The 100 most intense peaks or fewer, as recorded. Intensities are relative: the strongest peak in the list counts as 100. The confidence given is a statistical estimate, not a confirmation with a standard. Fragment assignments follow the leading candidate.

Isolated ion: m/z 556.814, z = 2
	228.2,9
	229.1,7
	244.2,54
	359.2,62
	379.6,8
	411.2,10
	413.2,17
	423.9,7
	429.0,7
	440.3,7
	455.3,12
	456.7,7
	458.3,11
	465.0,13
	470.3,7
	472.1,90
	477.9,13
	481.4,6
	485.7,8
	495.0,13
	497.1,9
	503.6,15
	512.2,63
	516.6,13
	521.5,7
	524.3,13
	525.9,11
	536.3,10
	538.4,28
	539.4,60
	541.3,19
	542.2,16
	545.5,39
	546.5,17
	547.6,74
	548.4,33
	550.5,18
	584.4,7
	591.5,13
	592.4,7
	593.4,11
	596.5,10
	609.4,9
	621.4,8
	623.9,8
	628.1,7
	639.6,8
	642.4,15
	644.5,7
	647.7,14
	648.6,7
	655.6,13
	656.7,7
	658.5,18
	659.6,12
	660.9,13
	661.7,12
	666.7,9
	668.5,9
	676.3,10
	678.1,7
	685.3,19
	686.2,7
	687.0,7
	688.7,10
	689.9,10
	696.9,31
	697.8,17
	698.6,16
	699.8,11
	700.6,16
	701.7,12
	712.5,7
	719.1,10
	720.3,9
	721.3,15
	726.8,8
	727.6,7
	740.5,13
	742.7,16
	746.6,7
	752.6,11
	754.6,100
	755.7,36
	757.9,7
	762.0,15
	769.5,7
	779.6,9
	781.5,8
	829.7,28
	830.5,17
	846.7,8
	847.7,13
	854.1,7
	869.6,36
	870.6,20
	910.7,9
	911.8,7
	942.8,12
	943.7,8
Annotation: 244.2 -> y2 +PK; 359.2 -> y3 +D; 458.3 -> y4 +V; 700.6 -> y6 +EI; 829.7 -> y7 +E; 942.8 -> y8 +I; 472.1 -> y8(2+); 413.2 -> b4; 655.6 -> b6 +EI; 754.6 -> b7 +V; 869.6 -> b8 +D; 440.3 -> y4-18; 547.6 -> parent-18(2+); 656.7 -> b6 iso1; 755.7 -> b7 iso1; 830.5 -> y7 iso1; 870.6 -> b8 iso1; 943.7 -> y8 iso1
Ranking: {"GLIEEIVDPK": "99%"}
Modified residues: none; Monoisotopic mass: 1111.6125 Da; Share of listed intensity explained: 37%; Cleavages seen: 6 of 9; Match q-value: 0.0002; From protein: Protein kinase domain-containing protein (SELMODRAFT_25022, D8R646); Position in protein: 234-243; Taxon: Selaginella moellendorffii; Observed mass: 1111.613 Da; Order not shown by the fragments: G1-L2, E5-I6, P9-K10

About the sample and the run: Taxonomy: Selaginella moellendorffii. Recorded for this sample: run type: fraction series; material: green tissue; extract: native protein extract, size exclusion chromatography; fraction: SEC fraction 03. The proteins had been digested by trypsin. The mass spectrometer was Orbitrap Fusion Lumos. Low-resolution MS/MS; allow 0.5 m/z on fragment masses.